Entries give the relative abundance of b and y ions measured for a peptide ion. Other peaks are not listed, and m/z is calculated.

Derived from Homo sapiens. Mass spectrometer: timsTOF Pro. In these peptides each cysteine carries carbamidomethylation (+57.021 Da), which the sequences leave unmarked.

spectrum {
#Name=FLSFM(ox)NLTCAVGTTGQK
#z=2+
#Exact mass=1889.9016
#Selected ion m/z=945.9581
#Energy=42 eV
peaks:
* 261.160;0.80 = b2
* 275.171;0.42 = y2
* 332.193;0.53 = y3
* 348.192;0.33 = b3
* 433.241;0.73 = y4
* 495.260;0.42 = b4
* 534.288;0.44 = y5
* 591.310;1.00 = y6
* 642.296;0.86 = b5
* 690.378;0.60 = y7
* 756.339;0.07 = b6
* 761.415;0.50 = y8
* 869.423;0.19 = b7
* 921.446;0.31 = y9
* 970.470;0.29 = b8
* 1022.494;0.51 = y10
* 1130.501;0.44 = b9
* 1135.578;0.37 = y11
* 1201.538;0.35 = b10
* 1249.620;0.50 = y12
* 1300.606;0.33 = b11
* 1396.656;0.15 = y13
* 1458.676;0.57 = b13
}

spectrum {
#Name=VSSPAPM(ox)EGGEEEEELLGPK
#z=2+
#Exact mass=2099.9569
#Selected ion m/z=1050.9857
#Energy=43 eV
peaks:
* 274.140;0.41 = b3
* 301.187;0.66 = y3
* 371.193;0.20 = b4
* 414.271;0.38 = y4
* 442.230;0.72 = b5
* 527.355;0.61 = y5
* 539.282;0.51 = b6
* 656.398;0.41 = y6
* 686.318;0.45 = b7
* 785.440;0.50 = y7
* 815.360;0.66 = b8
* 872.382;0.38 = b9
* 914.483;0.08 = y8
* 1043.526;0.34 = y9
* 1058.446;0.17 = b11
* 1187.489;0.30 = b12
* 1229.590;0.33 = y11
* 1286.611;1.00 = y12
* 1415.654;0.41 = y13
* 1659.742;0.16 = y15
}

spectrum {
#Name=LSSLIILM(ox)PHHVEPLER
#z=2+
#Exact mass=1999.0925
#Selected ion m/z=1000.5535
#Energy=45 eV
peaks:
* 288.155;0.60 = b3
* 304.162;0.35 = y2
* 401.239;1.00 = b4
* 514.298;0.88 = y4
* 514.324;0.41 = b5
* 627.408;0.84 = b6
* 643.341;0.38 = y5
* 740.492;0.30 = b7
* 742.409;0.61 = y6
* 879.468;0.25 = y7
* 887.527;0.52 = b8
* 1113.580;0.62 = y9
* 1121.639;0.12 = b10
* 1260.615;0.12 = y10
* 1373.699;0.30 = y11
* 1486.783;0.57 = y12
}

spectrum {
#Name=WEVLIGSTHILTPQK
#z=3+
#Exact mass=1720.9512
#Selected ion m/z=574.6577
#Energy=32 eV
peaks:
* 316.129;0.64 = b2
* 372.224;0.13 = y3
* 415.198;0.90 = b3
* 473.272;0.60 = y4
* 512.793;1.00 = y9^2
* 586.356;0.49 = y5
* 597.846;0.71 = y11^2
* 788.430;0.72 = b14^2
* 937.547;0.57 = y8
* 1024.579;0.31 = y9
}